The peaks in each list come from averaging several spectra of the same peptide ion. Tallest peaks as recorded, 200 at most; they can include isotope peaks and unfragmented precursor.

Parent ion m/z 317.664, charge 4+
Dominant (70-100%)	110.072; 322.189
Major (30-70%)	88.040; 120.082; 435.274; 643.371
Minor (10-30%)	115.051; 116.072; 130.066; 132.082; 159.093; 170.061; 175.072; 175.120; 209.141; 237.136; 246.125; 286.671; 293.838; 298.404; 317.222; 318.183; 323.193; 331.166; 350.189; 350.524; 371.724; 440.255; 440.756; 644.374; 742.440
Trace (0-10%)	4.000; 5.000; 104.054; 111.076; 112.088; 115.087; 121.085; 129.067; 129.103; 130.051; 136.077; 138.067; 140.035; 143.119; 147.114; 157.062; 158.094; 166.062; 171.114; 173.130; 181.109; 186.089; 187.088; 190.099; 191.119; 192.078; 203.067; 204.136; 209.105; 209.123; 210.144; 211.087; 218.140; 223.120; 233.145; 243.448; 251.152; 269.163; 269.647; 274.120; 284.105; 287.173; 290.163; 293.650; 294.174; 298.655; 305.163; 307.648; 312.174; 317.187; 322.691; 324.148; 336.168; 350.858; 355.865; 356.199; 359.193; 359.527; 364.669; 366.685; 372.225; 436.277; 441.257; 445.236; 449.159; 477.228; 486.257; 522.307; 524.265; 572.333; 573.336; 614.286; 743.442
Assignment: DSWHVAHIFR, probability 0.99
Monoisotopic mass: 1266.6258 Da | Share of listed intensity explained: 63% | Protein: Uncharacterized oxidoreductase YhhX (yhhX, P46853) | Order taken from the database: D1-S2
Peak identities: 175.12 -> y1; 322.19 -> y2; 435.27 -> y3; 218.14 -> y3(2+); 572.33 -> y4; 286.67 -> y4(2+); 643.37 -> y5; 742.44 -> y6; 371.72 -> y6(2+); 440.26 -> y7(2+); 293.84 -> y7(3+); 355.87 -> y8(3+); 203.07 -> b2; 158.09 -> y1-NH3; 305.16 -> y2-NH3; 88.04 -> a1; 175.07 -> a2; 143.12 -> int(VA-CO); 171.11 -> int(VA); 181.11 -> int(AH-CO); 209.11 -> int(AH); 209.14 -> int(HV-CO); 237.14 -> int(HV); 246.13 -> int(SW-CO); 251.15 -> int(HI); 274.12 -> int(SW); 324.15 -> int(WH); 445.24 -> int(HVAH); 110.07 -> immonium H; 112.09 -> immonium R-NH3; 120.08 -> immonium F; 159.09 -> immonium W; 111.08 -> immonium H iso1; 121.09 -> immonium F iso1; 210.14 -> int(HV-CO) iso1; 287.17 -> y4(2+) iso1; 294.17 -> y7(3+) iso1; 323.19 -> y2 iso1; 356.20 -> y8(3+) iso1; 372.23 -> y6(2+) iso1; 436.28 -> y3 iso1; 440.76 -> y7(2+) iso1; 441.26 -> y7(2+) iso2; 573.34 -> y4 iso1; 644.37 -> y5 iso1; 743.44 -> y6 iso1

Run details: The sample was taken from Escherichia coli. Method used for fragmentation: HCD.